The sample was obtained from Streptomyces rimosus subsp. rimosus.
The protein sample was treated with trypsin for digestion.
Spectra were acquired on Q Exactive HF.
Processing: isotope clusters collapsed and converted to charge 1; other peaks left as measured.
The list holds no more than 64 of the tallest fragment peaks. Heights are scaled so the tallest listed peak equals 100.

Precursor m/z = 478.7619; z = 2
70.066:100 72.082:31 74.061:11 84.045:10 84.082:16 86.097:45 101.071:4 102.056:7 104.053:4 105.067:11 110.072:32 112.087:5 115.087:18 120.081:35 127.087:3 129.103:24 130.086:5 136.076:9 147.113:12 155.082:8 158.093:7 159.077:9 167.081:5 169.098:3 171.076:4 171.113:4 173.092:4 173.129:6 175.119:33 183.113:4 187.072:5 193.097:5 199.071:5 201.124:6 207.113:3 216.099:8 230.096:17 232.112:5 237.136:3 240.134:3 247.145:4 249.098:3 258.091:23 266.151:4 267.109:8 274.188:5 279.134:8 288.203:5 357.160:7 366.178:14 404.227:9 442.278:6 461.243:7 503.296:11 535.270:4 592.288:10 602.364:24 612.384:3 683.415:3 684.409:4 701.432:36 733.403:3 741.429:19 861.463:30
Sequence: DASAAVPAVR
Est. probability: 0.85
Molecular formula: C40H69N13O14; Calculated mass: 955.5087 Da; Mass error: +0.6 ppm; Explained intensity: 27%; Bond coverage: 6 of 9; Protein match: Tyrocidine synthase 3 (tycC3, A0ABY3YY77); Residues: 1462-1471; Organism: Streptomyces rimosus
Ions assigned:
70.066 100 immonium P
72.082 31 immonium V
74.061 11 ?
84.045 10 ?
84.082 16 ?
86.097 45 ?
101.071 4 ?
102.056 7 ?
104.053 4 ?
105.067 11 ?
110.072 32 ?
112.087 5 immonium R-NH3
115.087 18 ?
120.081 35 ?
127.087 3 ?
129.103 24 ?
130.086 5 ?
136.076 9 ?
147.113 12 ?
155.082 8 ?
158.093 7 y1-NH3
159.077 9 a2
167.081 5 ?
169.098 3 ?
171.076 4 ?
171.113 4 ?
173.092 4 ?
173.129 6 ?
175.119 33 y1
183.113 4 ?
187.072 5 b2
193.097 5 ?
199.071 5 ?
201.124 6 ?
207.113 3 ?
216.099 8 ?
230.096 17 ?
232.112 5 ?
237.136 3 ?
240.134 3 ?
247.145 4 ?
249.098 3 ?
258.091 23 ?
266.151 4 ?
267.109 8 ?
274.188 5 y2
279.134 8 ?
288.203 5 ?
357.160 7 ?
366.178 14 ?
404.227 9 ?
442.278 6 y4
461.243 7 ?
503.296 11 ?
535.270 4 ?
592.288 10 ?
602.364 24 ?
612.384 3 y6
683.415 3 y7
684.409 4 ?
701.432 36 ?
733.403 3 ?
741.429 19 ?
861.463 30 ?